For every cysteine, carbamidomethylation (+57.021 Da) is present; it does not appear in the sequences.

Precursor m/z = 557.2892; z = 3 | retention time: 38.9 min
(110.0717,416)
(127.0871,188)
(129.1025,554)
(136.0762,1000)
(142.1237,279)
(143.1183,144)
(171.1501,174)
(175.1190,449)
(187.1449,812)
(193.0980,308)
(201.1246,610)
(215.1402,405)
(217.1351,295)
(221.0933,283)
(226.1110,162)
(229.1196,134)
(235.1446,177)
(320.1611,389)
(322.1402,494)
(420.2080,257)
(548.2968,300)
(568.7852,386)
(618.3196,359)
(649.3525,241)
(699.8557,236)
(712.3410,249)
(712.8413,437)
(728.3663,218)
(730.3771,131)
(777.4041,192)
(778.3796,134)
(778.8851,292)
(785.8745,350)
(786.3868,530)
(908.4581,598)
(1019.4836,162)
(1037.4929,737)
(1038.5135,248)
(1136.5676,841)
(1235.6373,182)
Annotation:
* 420.2080 = y4
* 548.2968 = y5
* 649.3525 = y6
* 777.4041 = y7
* 908.4581 = y8
* 1037.4929 = y9
* 1136.5676 = y10
* 568.7852 = y10++
* 1235.6373 = y11
* 618.3196 = y11++
* 699.8557 = y12++
* 728.3663 = y13++
* 778.8851 = y14++
* 215.1402 = b2
* 129.1025 = y1-H2O
* 1019.4836 = y9-H2O
* 187.1449 = a2
* 193.0980 = GY-CO internal
* 201.1246 = VE-CO internal
* 221.0933 = GY internal
* 229.1196 = VE internal
* 320.1611 = GYV internal
* 322.1402 = TGY internal
* 136.0762 = immonium Y
First choice: ITGYVVEMQTKGSEK, probability 99%
Mods: none
Monoisotopic mass: 1668.8393 Da
Precursor error: +3.9 ppm
Matched intensity: 70%
Bonds covered: 11 of 14
Residues whose order the peaks leave open: G12-K15

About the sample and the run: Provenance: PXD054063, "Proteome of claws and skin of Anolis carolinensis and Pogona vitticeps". Species in the dataset: Anolis carolinensis and Pogona vitticeps. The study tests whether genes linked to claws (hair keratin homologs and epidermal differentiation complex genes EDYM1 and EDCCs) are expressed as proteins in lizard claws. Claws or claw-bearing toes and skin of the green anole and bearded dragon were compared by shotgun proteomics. Conditions of this sample: material: back skin. The peptides come from proteins digested with trypsin. Note that the data were acquired on Orbitrap Exploris 480 with HCD fragmentation.